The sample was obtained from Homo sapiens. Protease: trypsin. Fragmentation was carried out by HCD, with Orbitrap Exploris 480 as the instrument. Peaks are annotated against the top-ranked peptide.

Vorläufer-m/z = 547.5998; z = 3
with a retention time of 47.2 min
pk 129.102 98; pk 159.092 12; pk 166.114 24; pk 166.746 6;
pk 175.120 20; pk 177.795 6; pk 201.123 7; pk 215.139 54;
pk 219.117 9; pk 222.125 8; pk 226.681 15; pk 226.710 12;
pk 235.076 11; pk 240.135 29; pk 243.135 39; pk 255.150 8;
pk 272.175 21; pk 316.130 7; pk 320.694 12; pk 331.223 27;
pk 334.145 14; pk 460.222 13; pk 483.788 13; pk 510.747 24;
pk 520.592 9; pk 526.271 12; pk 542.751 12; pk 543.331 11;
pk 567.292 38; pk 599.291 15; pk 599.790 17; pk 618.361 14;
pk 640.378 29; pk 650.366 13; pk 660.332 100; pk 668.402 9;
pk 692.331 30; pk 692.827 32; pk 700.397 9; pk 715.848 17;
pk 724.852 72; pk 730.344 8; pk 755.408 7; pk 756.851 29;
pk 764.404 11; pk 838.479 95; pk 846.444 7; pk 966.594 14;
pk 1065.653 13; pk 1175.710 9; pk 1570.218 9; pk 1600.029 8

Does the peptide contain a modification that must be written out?
Yes, the peptide is modified: oxidation on M8.

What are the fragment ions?
W immonium = 159.092 | y(2)(2+) = 166.114 | y(1) = 175.120 | b(2)-H2O = 240.135 | y(2) = 331.223 | y(8)-CH4SO(2+) = 510.747 | precursor-CH4SO(3+) = 526.271 | y(8)(2+) = 542.751 | y(9)-CH4SO(2+) = 567.292 | y(9)(2+) = 599.291 | y(9)(2+) M+1 = 599.790 | y(10)-CH4SO(2+) = 660.332 | y(10)(2+) = 692.331 | y(10)(2+) M+1 = 692.827 | y(11)-CH4SO(2+) = 724.852 | y(11)(2+) = 756.851

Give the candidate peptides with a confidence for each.
KEWLTNFM(ox)EDRR (secure, 99%)